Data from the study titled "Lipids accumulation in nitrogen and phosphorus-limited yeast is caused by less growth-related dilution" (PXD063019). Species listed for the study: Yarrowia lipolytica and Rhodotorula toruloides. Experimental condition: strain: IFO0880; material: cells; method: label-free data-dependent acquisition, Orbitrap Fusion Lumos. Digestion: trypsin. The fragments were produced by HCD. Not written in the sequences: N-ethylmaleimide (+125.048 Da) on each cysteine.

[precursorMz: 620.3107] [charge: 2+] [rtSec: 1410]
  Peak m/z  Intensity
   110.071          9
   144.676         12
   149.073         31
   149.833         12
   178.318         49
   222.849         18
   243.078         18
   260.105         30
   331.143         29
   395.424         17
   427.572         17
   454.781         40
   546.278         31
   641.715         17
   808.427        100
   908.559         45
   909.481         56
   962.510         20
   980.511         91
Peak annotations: 808.43 [y7] | 909.48 [y8 +T] | 980.51 [y9 +A] | 260.11 [b2 +MQ] | 331.14 [b3 +A] | 962.51 [y9-H2O] | 546.28 [y10-NH3^2] | 243.08 [b2-NH3] | 110.07 [imm. H]
Possible sequences:
1) MQATPQELGHK (90%)
Chemical formula: C52H86N16O17S
Monoisotopic mass: 1238.6078 Da
Precursor mass error: -0.7 ppm